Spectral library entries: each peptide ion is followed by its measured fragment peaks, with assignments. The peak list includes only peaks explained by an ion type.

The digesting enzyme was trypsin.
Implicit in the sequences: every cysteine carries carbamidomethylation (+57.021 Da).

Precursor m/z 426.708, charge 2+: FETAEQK
(576.294 100.0) <y5>
(249.125 59.3) <a2>
(852.410 46.3) <precursor>
(120.082 38.2) <Imm-F>
(277.114 29.0) <b2>
(705.352 22.9) <y6>
(258.144 12.4) <y2-NH3>
(386.206 11.0) <y3-H2O>
(404.221 9.7) <y3>
(687.330 9.2) <y6-H2O>
(475.257 8.1) <y4>
(275.168 7.6) <y2>
(302.136 6.4) <int ETA>
(173.091 5.9) <int TA>
(378.166 5.6) <b3>
(578.245 5.5) <b5>
(258.104 5.4) <int EQ>
(240.100 5.1) <int EQ-H2O>
(431.178 5.1) <b4-H2O>
(558.281 4.6) <y5-H2O>
(559.271 3.8) <y5-NH3>
(550.258 3.1) <a5>
(560.221 2.5) <b5-H2O>
(689.298 1.7) <b6-NH3>
Est. probability: 0.99

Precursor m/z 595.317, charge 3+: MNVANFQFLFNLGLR
(719.407 100.0) <y6>
(246.096 79.8) <b2>
(345.228 66.4) <y3>
(979.590 65.4) <y8>
(832.478 52.3) <y7>
(416.203 42.7) <b4>
(530.240 26.3) <b5>
(285.160 26.1) <int NVA>
(345.163 26.1) <b3>
(1107.599 26.1) <y9>
(458.309 21.4) <y4>
(555.304 19.6) <y5-NH3>
(572.356 19.6) <y5>
(537.244 14.8) <int NFQF>
(502.246 13.1) <a5>
(677.317 13.1) <b6>
(702.391 13.1) <y6-NH3>
(952.432 13.1) <b8>
Est. probability: 0.95

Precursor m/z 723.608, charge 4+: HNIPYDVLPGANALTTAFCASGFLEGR
(347.191 100.0) <b3-H2O>
(740.331 79.6) <b6>
(365.196 74.7) <b3>
(252.113 61.6) <b2>
(376.153 50.2) <int PYD>
(120.083 45.0) <Imm-F>
(232.147 44.0) <y2>
(765.385 35.6) <y7>
(678.370 29.9) <y6>
(383.211 27.9) <y7++>
(839.411 27.2) <b7>
(235.087 24.5) <b2-NH3>
(1143.508 24.5) <y10>
(811.423 23.2) <a7>
(361.194 19.8) <y3>
(524.281 19.8) <int PGANAL>
(224.116 19.1) <a2>
(447.232 19.1) <int GFLE>
(344.165 19.0) <y3-NH3>
(1315.580 17.1) <y12>
(952.515 17.0) <b8>
(996.427 17.0) <y9>
(1416.621 16.6) <y13>
(411.185 14.6) <b7-H2O++>
(474.274 14.4) <y4>
(158.096 13.6) <y1-NH3>
(836.405 13.6) <y8>
(1214.592 13.6) <y11>
(822.371 10.9) <b7-NH3>
(1196.542 5.4) <y11-H2O>
Est. probability: 0.99

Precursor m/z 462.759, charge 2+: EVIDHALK
(924.516 100.0) <precursor>
(201.122 66.0) <a2>
(583.323 62.6) <y5>
(229.116 34.1) <b2>
(468.294 30.7) <y4>
(324.133 30.3) <int DHA>
(647.321 27.6) <b6-H2O>
(760.385 25.7) <b7-H2O>
(331.233 25.4) <y3>
(437.223 24.8) <int IDHA>
(576.278 24.7) <b5-H2O>
(696.410 20.1) <y6>
(86.098 19.8) <Imm-L/I>
(147.111 19.8) <y1>
(366.175 15.5) <int IDH>
(778.421 14.9) <b7>
(129.105 13.5) <y1-H2O>
(678.398 10.2) <y6-H2O>
(565.311 10.1) <y5-H2O>
(211.110 9.4) <b2-H2O>
(130.089 8.6) <y1-NH3>
(795.475 8.6) <y7>
(260.191 7.1) <y2>
(594.294 6.3) <b5>
(84.082 6.2) <Imm-K-NH3>
(324.188 6.2) <b3-H2O>
(87.103 4.8) <Imm-L/I iso1>
(665.344 3.9) <b6>
Est. probability: 0.99

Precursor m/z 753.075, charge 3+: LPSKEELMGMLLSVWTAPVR
(729.404 100.0) <y6>
(915.503 64.9) <y8>
(543.324 48.6) <y5>
(442.276 30.5) <y4>
(1116.545 28.7) <b10>
(828.473 25.3) <y7>
(1028.589 24.7) <y9>
(985.501 18.6) <b9>
(371.240 16.4) <y3>
(1229.625 16.1) <b11>
(558.770 13.0) <b10++>
(354.213 10.8) <y3-NH3>
(159.091 8.9) <Imm-W>
(684.355 7.4) <b6>
(175.118 6.4) <y1>
(797.438 5.4) <b7>
(313.187 5.2) <int PSK>
(898.491 3.0) <y8-H2O iso1>
(493.251 2.9) <b9++>
(928.477 2.9) <b8>
(356.691 2.7) <y6-NH3++>
(897.502 2.6) <y8-H2O>
(615.309 2.2) <b11++>
(302.153 2.1) <int LMG>
(425.251 2.1) <y4-NH3>
(712.376 2.0) <y6-NH3>
(245.130 2.0) <int LM>
(365.205 2.0) <y6++>
(715.368 1.9) <b13++>
(555.318 1.8) <b5>
(1010.581 1.7) <y9-H2O>
(183.150 1.7) <a2>
(217.136 1.6) <int LM-CO>
(211.143 1.5) <b2>
(189.069 1.3) <int MG>
Est. probability: 0.99